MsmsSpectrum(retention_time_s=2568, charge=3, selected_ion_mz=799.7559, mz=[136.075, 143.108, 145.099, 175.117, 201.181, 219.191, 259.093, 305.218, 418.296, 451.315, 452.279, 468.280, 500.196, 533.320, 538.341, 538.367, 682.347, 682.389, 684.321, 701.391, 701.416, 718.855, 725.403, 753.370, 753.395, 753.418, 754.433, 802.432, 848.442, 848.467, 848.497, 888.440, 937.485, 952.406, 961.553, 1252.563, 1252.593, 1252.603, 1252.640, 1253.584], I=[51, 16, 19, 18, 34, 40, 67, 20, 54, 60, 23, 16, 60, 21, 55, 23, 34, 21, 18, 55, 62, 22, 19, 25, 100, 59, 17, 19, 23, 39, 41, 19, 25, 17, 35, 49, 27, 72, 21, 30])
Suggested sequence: (+304.21)-FTEAPSAEDLALFYSK(+304.21)
Conf.: 99%
Chemical formula: C97[13C]14H169N23[15N]2O33; Calculated mass: 2396.2725 Da; Protein: acylaminoacyl-peptidase (Ahy_B02g060597, A0A445AJ02); Organism: Arachis hypogaea; Observed mass: 2396.246 Da
Matched peaks: {"Y immonium": 136.08, "y1": 451.32, "b1": 452.28, "internal-PSAED": 500.20, "y2": 538.34, "y3": 701.42, "a4": 725.40, "b4": 753.42, "y4": 848.47, "b6": 937.49, "y5": 961.55, "b9": 1252.60}

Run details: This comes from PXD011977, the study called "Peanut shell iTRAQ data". Taxon: Arachis hypogaea. Conditions of this sample: run type: fraction series; material: shell; extract: high-pH reversed-phase peptide fraction; itraq channels: mixed treatment conditions. Digestion enzyme: trypsin. Measured on TripleTOF 5600.